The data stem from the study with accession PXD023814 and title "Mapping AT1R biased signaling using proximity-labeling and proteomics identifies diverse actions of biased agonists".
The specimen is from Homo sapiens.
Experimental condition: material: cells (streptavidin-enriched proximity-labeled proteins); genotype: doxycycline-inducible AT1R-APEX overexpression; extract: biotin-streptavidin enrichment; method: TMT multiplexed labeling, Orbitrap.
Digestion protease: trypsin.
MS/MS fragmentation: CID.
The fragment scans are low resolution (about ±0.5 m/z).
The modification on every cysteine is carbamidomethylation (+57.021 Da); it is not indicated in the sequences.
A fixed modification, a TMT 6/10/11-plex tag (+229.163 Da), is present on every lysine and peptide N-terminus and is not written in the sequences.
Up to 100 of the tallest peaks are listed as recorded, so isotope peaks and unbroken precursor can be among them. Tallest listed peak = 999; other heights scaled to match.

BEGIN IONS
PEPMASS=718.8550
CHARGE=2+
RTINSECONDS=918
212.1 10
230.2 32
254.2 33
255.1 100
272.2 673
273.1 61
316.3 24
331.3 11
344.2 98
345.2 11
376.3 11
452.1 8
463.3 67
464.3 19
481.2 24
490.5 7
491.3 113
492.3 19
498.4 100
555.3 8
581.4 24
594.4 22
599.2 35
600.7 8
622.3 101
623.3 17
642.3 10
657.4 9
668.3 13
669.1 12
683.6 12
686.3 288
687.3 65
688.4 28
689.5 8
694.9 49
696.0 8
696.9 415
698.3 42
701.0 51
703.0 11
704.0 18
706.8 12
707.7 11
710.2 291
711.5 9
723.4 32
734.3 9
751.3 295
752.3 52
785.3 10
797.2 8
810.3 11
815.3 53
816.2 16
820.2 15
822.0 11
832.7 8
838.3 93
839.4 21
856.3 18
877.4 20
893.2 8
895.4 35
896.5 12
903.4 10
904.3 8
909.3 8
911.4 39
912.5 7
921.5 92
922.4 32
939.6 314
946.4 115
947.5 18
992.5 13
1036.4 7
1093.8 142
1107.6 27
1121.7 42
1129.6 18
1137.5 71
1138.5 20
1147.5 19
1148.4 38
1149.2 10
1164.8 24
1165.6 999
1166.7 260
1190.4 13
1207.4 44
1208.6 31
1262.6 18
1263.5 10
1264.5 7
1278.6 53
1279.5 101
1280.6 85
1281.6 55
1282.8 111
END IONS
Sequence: NFMESTPEPR
Estimated confidence: 0.99
Other candidates: nothing close
Modified residues: only the fixed ones; Chemical formula: C59[13C]4H98N15[15N]O20S; Calculated monoisotopic mass: 1435.6969 Da; Precursor error: -1.0 ppm; Intensity explained: 72%; Bonds covered: 7 of 9; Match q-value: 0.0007; Measured neutral mass: 1435.695 Da
Matched peaks:
- 272.2: y2
- 498.4: y4
- 599.2: y5
- 686.3: y6
- 815.3: y7
- 946.4: y8
- 1093.8: y9
- 344.2: b1
- 491.3: b2
- 622.3: b3
- 751.3: b4
- 838.3: b5
- 939.6: b6
- 1165.6: b8
- 254.2: y2-18
- 255.1: y2-17
- 481.2: y4-17
- 581.4: y5-18
- 921.5: b6-18
- 1148.4: b8-17
- 316.3: a1
- 463.3: a2
- 594.4: a3
- 723.4: a4
- 911.4: a6
- 1137.5: a8
- 710.2: prec-18^2
- 492.3: b2 isotope
- 623.3: b3 isotope
- 687.3: y6 isotope
- 752.3: b4 isotope
- 816.2: y7 isotope
- 839.4: b5 isotope
- 947.5: y8 isotope
- 1166.7: b8 isotope